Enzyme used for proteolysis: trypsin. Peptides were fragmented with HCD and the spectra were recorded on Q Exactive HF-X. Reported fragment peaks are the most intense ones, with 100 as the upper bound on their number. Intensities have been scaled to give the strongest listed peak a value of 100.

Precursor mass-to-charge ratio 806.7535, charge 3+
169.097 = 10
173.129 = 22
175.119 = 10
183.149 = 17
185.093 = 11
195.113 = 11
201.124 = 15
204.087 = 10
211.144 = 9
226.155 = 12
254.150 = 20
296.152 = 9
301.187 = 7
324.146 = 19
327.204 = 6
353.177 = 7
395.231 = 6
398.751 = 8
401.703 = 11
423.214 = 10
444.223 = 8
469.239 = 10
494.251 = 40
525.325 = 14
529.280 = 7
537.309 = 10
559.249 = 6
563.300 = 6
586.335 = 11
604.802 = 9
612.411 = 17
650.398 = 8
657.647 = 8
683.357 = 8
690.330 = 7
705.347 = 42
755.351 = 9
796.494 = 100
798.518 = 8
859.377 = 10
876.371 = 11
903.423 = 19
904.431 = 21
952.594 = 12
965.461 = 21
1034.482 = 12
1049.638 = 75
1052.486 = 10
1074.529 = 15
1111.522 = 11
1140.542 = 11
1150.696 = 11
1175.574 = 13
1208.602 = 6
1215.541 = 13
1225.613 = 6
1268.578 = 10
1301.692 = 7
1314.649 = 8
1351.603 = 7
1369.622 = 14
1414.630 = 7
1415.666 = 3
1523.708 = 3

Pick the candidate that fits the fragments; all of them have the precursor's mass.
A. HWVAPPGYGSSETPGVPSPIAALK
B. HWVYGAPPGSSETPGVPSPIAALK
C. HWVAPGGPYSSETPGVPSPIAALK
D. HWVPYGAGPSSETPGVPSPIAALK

(C)

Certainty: secure, 99%
Assignments:
internal AP: 169.10
internal PI-CO: 183.15
internal PS: 185.09
internal PI: 211.14
internal PGV: 254.15
b(5)^2: 296.15
b(2): 324.15
b(7)^2: 353.18
internal PSPI: 395.23
y(8)^2: 398.75
b(8)^2: 401.70
b(3): 423.21
b(4): 494.25
y(11)^2: 525.33
internal PGGPYS: 559.25
y(6): 612.41
b(7): 705.35
y(8): 796.49
y(10): 952.59
b(9): 965.46
b(10)-H2O: 1034.48
y(11): 1049.64
b(10): 1052.49
y(12): 1150.70
b(12): 1268.58
b(13)-H2O: 1351.60
b(13): 1369.62
b(15): 1523.71